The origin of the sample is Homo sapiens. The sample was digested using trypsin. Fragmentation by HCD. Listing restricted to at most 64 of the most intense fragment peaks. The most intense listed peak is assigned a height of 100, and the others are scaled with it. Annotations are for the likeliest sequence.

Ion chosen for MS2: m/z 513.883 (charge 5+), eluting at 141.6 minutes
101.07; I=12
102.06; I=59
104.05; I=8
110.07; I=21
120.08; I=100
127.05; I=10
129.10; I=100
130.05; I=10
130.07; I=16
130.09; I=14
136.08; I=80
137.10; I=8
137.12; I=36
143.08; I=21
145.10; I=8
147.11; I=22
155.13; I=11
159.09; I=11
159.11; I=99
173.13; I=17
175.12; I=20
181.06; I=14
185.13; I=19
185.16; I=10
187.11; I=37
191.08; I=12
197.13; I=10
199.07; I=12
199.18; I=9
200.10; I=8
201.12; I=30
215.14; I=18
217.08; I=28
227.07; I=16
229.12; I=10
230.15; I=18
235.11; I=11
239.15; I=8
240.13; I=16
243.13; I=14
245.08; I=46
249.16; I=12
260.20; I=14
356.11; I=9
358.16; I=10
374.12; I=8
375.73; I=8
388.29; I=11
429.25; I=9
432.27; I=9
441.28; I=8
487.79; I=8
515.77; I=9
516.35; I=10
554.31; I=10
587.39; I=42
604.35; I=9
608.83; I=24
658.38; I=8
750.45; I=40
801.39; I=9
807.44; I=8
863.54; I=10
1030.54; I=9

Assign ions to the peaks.
y1-H2O at 129.10 | a2 at 159.11 | Imm-Y at 136.08 | Imm-E at 102.06 | y5 at 587.39 | y6 at 750.45 | b2 at 187.11 | b11^2+ at 608.83 | y1 at 147.11 | y2 at 260.20 | y1-NH3 at 130.09 | Imm-Q at 101.07 | y3 at 388.29 | y4 at 516.35 | int DLE at 358.16 | y9^2+ at 554.31 | y7 at 863.54 | int EDE-H2O at 356.11 | y7^2+ at 432.27 | b6 at 658.38 | int AQKL at 441.28 | y8-H2O^2+ at 487.79 | y6^2+ at 375.73 | int EDE at 374.12

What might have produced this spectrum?
SVTKLEKSIDDLEDELYAQKLK, 99%

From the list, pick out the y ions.
y1, y2, y3, y4, y5, y6, y7 and y9.